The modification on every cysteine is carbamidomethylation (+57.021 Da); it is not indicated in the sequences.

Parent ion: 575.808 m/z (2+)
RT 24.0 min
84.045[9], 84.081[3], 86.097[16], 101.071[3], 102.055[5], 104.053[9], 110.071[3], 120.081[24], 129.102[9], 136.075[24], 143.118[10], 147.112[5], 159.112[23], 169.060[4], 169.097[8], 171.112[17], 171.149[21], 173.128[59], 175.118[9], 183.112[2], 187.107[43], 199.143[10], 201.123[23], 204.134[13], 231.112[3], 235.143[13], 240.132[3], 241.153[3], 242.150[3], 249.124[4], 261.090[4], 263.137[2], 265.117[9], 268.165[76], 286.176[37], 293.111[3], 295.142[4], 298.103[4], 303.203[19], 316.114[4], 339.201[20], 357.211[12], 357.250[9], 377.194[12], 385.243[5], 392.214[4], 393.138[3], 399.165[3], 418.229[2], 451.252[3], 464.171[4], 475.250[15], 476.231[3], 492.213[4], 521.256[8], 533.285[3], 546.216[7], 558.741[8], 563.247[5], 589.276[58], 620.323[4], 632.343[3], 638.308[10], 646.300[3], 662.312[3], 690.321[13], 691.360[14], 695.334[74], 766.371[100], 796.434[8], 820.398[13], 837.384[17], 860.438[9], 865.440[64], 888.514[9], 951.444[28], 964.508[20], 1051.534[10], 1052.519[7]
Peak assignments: K-NH3 immonium 84.08, y1-H2O 129.10, Y immonium 136.08, VA-CO internal 143.12, y1 147.11, a2 159.11, b2-H2O 169.10, VA internal 171.11, VV-CO internal 171.15, b2 187.11, VV internal 199.14, y2 204.13, b3-H2O 268.17, b3 286.18, y3 303.20, SVVA internal 357.21, a4 357.25, b4 385.24, GYGD internal 393.14, y4 418.23, y5 475.25, y6 638.31, y7 695.33, y8 766.37, y9 865.44, y10 964.51, y11 1051.53
Candidate: VSVVAGYGDVGK [0.99]
PTMs: none | Chemical formula: C51H83N13O17 | Monoisotopic mass: 1149.6030 Da | Intensity explained: 56% | Bonds covered: 11 of 11 | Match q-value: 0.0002
Apparently also in the isolation window: EGEFTPDAMR, charge 2, m/z 576.75; its peaks: y1 175.12, b3 316.11, y3 377.19, y5 589.28, y6 690.32

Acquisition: Protease used: trypsin. Note that the instrument was Q Exactive Plus.